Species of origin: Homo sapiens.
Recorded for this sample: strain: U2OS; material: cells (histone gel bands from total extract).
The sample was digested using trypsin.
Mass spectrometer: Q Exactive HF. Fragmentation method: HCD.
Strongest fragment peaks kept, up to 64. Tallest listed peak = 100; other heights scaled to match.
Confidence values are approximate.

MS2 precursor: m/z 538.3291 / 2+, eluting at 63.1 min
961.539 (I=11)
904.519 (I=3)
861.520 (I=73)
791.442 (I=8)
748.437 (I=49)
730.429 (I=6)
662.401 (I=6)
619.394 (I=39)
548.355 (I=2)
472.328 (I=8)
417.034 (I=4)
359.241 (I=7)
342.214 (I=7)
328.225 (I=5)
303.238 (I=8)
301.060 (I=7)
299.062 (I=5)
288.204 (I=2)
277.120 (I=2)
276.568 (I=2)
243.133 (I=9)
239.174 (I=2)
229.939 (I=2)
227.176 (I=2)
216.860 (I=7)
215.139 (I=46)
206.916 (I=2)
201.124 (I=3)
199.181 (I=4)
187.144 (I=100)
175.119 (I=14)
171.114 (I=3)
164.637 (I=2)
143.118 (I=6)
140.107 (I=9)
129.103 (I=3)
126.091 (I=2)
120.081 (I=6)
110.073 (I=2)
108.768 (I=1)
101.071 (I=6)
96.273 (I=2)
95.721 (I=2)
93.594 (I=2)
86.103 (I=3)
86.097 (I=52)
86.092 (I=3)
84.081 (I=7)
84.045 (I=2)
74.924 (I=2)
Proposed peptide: TLLEFLK[+56.0262]R (90%)
Molecular formula: C51H86N12O13
Calculated monoisotopic mass: 1074.6437 Da
Precursor error: -0.1 ppm
Share of listed intensity explained: 77%
Taxon: Homo sapiens
Observed mass: 1074.644 Da
Assignments: {"175.119": "y_1 +R", "359.241": "y_2 +K[+56.0262]", "472.328": "y_3 +L", "619.394": "y_4 +F", "748.437": "y_5 +E", "861.520": "y_6 +L", "215.139": "b_2 +TL", "328.225": "b_3 +L", "342.214": "y_2-NH3", "730.429": "y_5-H2O", "187.144": "a_2", "199.181": "int. LL-CO", "227.176": "int. LL", "243.133": "int. LE", "277.120": "int. EF", "84.045": "Imm-E-H2O", "86.097": "Imm-L/I", "120.081": "Imm-F"}